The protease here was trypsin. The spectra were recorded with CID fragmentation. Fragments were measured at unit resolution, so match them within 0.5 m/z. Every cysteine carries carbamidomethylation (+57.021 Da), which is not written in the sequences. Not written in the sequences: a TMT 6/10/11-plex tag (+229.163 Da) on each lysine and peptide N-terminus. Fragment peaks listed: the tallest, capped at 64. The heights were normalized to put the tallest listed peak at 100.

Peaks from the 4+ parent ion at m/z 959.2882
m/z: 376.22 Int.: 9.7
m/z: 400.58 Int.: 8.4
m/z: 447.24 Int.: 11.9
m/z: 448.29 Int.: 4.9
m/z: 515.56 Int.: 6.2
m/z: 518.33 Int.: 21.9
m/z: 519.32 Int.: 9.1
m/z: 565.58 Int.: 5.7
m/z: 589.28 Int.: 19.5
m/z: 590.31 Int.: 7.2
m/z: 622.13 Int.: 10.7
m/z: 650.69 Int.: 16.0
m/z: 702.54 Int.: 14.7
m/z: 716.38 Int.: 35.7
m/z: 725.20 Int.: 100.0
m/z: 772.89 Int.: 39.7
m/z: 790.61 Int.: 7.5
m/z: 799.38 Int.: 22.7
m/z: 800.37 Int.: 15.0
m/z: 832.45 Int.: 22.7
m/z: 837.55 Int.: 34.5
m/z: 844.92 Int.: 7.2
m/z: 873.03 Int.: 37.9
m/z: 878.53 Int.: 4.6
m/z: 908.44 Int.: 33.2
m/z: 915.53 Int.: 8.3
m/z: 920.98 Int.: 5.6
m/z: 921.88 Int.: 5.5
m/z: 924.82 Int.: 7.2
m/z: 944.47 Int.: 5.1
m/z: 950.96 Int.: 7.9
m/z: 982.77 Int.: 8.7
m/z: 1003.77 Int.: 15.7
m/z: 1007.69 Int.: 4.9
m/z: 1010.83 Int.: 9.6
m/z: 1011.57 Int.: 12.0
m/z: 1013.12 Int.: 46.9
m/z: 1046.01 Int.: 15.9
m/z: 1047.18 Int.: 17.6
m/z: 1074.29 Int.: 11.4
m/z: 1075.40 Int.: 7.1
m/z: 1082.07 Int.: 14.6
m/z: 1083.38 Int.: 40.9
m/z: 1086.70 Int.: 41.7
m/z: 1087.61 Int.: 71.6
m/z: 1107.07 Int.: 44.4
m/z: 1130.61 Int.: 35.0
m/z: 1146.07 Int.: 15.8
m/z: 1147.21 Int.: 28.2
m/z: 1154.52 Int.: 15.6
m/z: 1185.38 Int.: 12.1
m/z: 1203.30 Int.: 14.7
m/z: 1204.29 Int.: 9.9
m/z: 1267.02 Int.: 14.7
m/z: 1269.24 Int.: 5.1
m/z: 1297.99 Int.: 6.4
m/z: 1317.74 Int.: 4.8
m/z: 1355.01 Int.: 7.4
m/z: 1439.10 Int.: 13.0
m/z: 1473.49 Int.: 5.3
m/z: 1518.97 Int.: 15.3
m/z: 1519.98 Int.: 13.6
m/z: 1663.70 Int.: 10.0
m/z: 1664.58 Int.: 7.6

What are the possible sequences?
KAEEIVNGMIEAAKPVYTQDCPLAAAK
Match confidence: near certain, 99%

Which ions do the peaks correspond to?
y1 at 376.22; y6^2 at 400.58; y2 at 447.24; y2 iso1 at 448.29; b5^2 at 515.56; y3 at 518.33; y3 iso1 at 519.32; y4 at 589.28; y4 iso1 at 590.31; b7^2 at 622.13; b8^2 at 650.69; y5 at 702.54; b9^2 at 716.38; b10^2 at 772.89; y6 at 799.38; y6 iso1 at 800.37; b13^2 at 908.44; b19^3 at 920.98; b5-H2O at 1011.57; y15^2 at 1046.01; y8 at 1074.29; y8 iso1 at 1075.40; y16^2 at 1082.07; y26^3 at 1083.38; b14^2 at 1086.70; y17^2 at 1146.07

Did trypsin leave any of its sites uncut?
1 missed: after K1.

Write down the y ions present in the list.
y1, y2, y3, y4, y5, y6, y8, y15, y16, y17 and y26.

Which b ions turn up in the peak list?
b5, b7, b8, b9, b10, b13, b14 and b19.